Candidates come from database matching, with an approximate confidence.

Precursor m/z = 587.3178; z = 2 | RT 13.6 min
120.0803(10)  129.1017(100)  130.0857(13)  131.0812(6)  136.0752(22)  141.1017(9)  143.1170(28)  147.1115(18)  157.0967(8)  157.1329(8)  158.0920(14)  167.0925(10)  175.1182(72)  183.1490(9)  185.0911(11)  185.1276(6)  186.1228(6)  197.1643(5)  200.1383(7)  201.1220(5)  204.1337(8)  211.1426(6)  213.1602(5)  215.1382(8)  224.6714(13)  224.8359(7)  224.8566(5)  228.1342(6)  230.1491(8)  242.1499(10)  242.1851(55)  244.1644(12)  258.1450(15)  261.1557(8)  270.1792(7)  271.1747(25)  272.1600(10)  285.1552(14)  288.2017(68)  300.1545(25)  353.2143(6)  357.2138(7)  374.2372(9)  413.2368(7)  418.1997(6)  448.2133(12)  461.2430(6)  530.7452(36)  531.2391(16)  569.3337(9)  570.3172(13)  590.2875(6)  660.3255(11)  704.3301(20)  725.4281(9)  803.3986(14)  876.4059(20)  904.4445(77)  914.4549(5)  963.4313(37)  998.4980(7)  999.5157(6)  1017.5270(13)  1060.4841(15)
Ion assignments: 175.1182 -> y1 +R | 461.2430 -> y4 +AQS | 590.2875 -> y5 +E | 704.3301 -> y6 +N | 803.3986 -> y7 +V | 904.4445 -> y8 +T | 1017.5270 -> y9 +I | 157.0967 -> b1 +(cam)-V | 270.1792 -> b2 +I | 999.5157 -> b9 | 158.0920 -> y1-17 | 353.2143 -> b3-18 | 129.1017 -> a1 | 242.1851 -> a2
Putative peptide: (cam)-VITVNEAQSR (confidence 85%)
Calculated mass: 1172.6150 Da; Error: +5.2 ppm; Share of listed intensity explained: 38%; Cleavages seen: 7 of 9; Order not shown by the fragments: A7-S9

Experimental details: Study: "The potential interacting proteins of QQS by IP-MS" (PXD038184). The biological material was derived from Arabidopsis thaliana. The sample: material: anthers; time: flower stage 12-15; extract: immunoprecipitate. The digestion used trypsin. Spectra from LTQ, fragmentation method HCD.